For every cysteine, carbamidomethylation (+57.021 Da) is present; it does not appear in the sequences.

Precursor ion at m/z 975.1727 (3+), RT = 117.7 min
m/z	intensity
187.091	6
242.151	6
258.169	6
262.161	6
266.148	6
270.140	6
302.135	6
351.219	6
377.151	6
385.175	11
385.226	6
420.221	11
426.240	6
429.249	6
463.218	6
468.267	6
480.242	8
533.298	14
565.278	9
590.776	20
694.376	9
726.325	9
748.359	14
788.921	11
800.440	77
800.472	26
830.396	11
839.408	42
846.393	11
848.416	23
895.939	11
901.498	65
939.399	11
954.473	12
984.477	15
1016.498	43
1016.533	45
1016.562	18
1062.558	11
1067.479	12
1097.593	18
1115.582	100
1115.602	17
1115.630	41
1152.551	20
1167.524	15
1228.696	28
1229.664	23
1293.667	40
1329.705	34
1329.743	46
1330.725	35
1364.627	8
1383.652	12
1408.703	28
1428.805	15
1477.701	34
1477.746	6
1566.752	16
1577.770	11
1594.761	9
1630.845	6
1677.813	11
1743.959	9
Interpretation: LQCSMLHNPVLDSVTIVDTPGILSGEK
Match probability: 0.90
Molecular formula: C126H211N33O42S2 | Calculated mass: 2922.4831 Da | Backbone bonds with an ion: 12 of 26 | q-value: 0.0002 | Protein: Receptor Mediated Endocytosis family member (D915_004572, A0A2H1CDS8) | Protein's organism: Fasciola hepatica | Neutral mass: 2922.496 Da
Explained peaks: y5 = 533.298 | y8 = 800.440 | y9 = 901.498 | y10 = 1016.533 | y11 = 1115.602 | y12 = 1228.696 | y13 = 1329.743 | y14 = 1428.805 | y16 = 1630.845 | y17 = 1743.959 | b2 = 242.151 | b10(2+) = 590.776 | b11 = 1293.667 | b12 = 1408.703 | b13(2+) = 748.359 | b14 = 1594.761 | b15(2+) = 848.416 | b17(2+) = 954.473 | y11-H2O = 1097.593 | b13-H2O = 1477.701 | b14-NH3 = 1577.770 | b15-H2O = 1677.813 | b15-H2O(2+) = 839.408 | b16-H2O(2+) = 895.939 | internal-DSV = 302.135

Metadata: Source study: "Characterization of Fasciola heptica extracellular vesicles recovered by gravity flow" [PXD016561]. Sample source (organism): Fasciola hepatica. Recorded for this sample: material: extracellular vesicles from excretory-secretory products; time: adult stage, 5 h culture; extract: gravity flow dialysis isolation. Protein digestion was performed with trypsin.